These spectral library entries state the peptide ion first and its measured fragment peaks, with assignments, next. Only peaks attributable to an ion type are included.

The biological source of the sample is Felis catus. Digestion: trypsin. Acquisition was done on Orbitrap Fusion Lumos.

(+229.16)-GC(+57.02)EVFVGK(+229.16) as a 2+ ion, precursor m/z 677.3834
230.170	100% whole tag
376.276	36% y1
433.297	46% y2
532.366	37% y3
576.264	39% b3
647.339	16% a4
675.332	53% b4
679.433	42% y4
778.500	22% y5
794.405	17% a5
822.399	81% b5
921.471	48% b6
Confidence: near certain

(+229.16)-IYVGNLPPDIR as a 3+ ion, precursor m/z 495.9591
136.075	32% immonium Y
175.119	23% y1
230.170	44% whole tag
288.203	100% y2
315.260	25% a1
343.254	49% b1
500.282	25% y4
506.318	47% b2
580.311	23% y5-17
597.337	82% y5
605.386	24% b3
662.407	41% b4
748.456	27% a5
776.451	89% b5
Confidence: near certain